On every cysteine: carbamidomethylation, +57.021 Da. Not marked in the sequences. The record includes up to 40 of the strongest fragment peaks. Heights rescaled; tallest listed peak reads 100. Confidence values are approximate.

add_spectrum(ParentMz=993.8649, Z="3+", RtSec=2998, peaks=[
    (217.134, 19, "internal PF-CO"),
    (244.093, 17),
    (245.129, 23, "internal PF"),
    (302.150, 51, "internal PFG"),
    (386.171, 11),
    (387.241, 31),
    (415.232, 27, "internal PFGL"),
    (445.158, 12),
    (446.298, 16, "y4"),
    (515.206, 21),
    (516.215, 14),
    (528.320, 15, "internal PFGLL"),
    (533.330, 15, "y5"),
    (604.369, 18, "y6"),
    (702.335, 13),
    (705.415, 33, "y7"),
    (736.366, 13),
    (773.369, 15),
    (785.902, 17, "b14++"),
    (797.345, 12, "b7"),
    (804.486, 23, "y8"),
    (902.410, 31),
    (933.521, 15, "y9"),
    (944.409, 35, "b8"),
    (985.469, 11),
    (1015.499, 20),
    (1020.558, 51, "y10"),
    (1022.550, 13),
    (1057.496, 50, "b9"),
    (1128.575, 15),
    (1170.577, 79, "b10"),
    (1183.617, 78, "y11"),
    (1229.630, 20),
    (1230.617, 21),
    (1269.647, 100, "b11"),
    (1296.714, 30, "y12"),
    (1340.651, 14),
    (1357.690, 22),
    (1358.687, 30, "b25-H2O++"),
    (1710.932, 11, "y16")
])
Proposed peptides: {"VSSEQEHFLIVPFGLLYSEVTASSLVK": "secure, 99%"}
Modifications: none
Molecular formula: C138H215N31O42
Calculated mass: 2978.5641 Da
Mass error: +2.9 ppm
Explained intensity: 70%
Bond coverage: 15 of 26
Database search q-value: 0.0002
Measured neutral mass: 2978.573 Da
Residues whose order the peaks leave open: V1-H7, P12-G14, S24-K27

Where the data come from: organism=Sus scrofa domesticus. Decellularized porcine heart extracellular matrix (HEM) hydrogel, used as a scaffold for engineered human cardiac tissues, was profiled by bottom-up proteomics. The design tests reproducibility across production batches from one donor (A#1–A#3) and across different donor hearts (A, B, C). Sample conditions: material: decellularized heart extracellular matrix hydrogel. The digestion used trypsin. MS2 spectra: HCD, acquired on Q Exactive HF.